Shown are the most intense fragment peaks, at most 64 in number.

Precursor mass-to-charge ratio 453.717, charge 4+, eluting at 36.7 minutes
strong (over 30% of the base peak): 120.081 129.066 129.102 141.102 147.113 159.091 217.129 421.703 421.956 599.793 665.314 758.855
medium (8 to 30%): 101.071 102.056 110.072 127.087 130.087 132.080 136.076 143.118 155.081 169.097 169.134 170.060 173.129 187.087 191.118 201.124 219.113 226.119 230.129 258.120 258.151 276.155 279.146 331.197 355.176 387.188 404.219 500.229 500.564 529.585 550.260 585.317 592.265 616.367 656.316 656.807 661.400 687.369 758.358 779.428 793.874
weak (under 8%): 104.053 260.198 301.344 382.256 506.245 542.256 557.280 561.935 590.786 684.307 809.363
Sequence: AGPAWMVTRNEGHEEK
ID confidence: confident, 99%
Modified residues: none
Molecular formula: C77H118N24O25S
Intensity explained: 52%
Backbone bonds with an ion: 9 of 15
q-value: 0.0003
From protein: Microtubule-associated protein 6 (Map6, Q7TSJ2)
Measured neutral mass: 1810.839 Da
Labelled peaks: 147.11 y(1), 276.16 y(2), 542.26 y(4), 550.26 y(9)++, 599.79 y(10)++, 665.31 y(11)++, 758.36 y(12)++, 793.87 y(13)++, 529.59 y(13)+++, 561.94 y(14)+++, 421.70 y(14)++++, 129.07 b(2), 226.12 b(3), 129.10 y(1)-H2O, 130.09 y(1)-NH3, 387.19 y(3)-H2O, 590.79 y(10)-H2O++, 656.32 y(11)-H2O++, 656.81 y(11)-NH3++, 279.15 b(4)-H2O, 101.07 a(2), 355.18 internal PAW, 102.06 imm. E, 104.05 imm. M, 110.07 imm. H, 159.09 imm. W, 421.96 y(14)++++ isotope, 758.86 y(12)++ isotope

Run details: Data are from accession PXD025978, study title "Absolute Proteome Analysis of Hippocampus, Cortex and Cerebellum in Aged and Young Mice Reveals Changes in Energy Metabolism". Organism of origin: Mus musculus. Sample conditions: strain: C57BL/10J; extract: SDS lysate, MED FASP LysC and trypsin digest. Digestion: trypsin. Acquired on Q Exactive HF with HCD.